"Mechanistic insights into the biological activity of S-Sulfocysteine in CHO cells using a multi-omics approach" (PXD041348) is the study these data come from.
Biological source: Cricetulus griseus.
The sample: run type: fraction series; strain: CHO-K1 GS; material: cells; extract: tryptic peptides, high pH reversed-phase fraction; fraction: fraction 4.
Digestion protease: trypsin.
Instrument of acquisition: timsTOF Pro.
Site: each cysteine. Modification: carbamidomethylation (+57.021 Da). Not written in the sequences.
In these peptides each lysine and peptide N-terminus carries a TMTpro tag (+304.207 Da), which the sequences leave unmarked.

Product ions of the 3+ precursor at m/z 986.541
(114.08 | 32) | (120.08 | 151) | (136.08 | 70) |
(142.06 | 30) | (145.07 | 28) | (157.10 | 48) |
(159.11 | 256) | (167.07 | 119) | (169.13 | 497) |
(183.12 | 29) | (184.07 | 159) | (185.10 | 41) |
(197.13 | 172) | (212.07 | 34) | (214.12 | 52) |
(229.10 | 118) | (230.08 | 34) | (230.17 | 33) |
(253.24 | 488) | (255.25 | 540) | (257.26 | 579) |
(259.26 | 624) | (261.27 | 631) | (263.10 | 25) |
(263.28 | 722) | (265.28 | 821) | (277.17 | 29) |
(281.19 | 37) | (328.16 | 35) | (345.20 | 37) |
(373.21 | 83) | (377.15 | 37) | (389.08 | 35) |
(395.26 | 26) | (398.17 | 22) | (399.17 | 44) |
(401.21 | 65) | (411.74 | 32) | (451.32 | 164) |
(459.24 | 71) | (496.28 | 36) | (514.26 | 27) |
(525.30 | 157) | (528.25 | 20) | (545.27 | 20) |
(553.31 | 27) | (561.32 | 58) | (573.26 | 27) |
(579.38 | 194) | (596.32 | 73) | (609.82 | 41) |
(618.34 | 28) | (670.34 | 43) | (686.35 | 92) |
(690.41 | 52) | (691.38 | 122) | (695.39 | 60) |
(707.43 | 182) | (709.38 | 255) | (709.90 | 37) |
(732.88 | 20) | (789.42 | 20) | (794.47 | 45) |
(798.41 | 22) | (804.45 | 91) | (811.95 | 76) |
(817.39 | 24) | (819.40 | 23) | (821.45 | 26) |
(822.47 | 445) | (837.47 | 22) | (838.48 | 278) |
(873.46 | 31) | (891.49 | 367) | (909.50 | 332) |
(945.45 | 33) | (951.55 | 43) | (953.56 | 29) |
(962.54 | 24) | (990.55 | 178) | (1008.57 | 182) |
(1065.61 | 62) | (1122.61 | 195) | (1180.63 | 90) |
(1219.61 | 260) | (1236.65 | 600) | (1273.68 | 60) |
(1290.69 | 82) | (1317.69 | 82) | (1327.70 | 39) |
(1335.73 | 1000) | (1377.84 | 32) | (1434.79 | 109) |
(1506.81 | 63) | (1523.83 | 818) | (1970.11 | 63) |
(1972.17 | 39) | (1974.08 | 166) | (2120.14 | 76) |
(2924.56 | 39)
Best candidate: GYPSISVNNVVPVFDNLMQQK - 99%
Modified residues: only the fixed ones | Theoretical neutral mass: 2956.5978 Da | Bonds covered: 17 of 20 | Protein: Cathepsin D (Ctsd, G3I4W7) | Measured neutral mass: 2956.601 Da | Peptide ends: one end was not made by the enzyme | Residues the ladder does not order: G1-Y2, P3-S4, P12-V13
Labelled peaks: [(120.08, "F immonium"), (263.10, "internal-FD"), (328.16, "internal-VNN"), (377.15, "internal-FDN"), (395.26, "internal-VVPV"), (451.32, "y1"), (525.30, "b2"), (579.38, "y2"), (686.35, "internal-PVFDNL"), (690.41, "y3-NH3"), (691.38, "b4-H2O"), (707.43, "y3"), (709.38, "b4"), (794.47, "a5"), (804.45, "b5-H2O"), (811.95, "y11²⁺"), (821.45, "y4-NH3"), (822.47, "b5"), (838.48, "y4"), (891.49, "b6-H2O"), (909.50, "b6"), (951.55, "y5"), (990.55, "b7-H2O"), (1008.57, "b7"), (1065.61, "y6"), (1122.61, "b8"), (1180.63, "y7"), (1219.61, "b9-NH3"), (1236.65, "b9"), (1317.69, "b10-H2O"), (1327.70, "y8"), (1335.73, "b10"), (1434.79, "b11"), (1506.81, "y10-NH3"), (1523.83, "y10"), (2120.14, "b17")]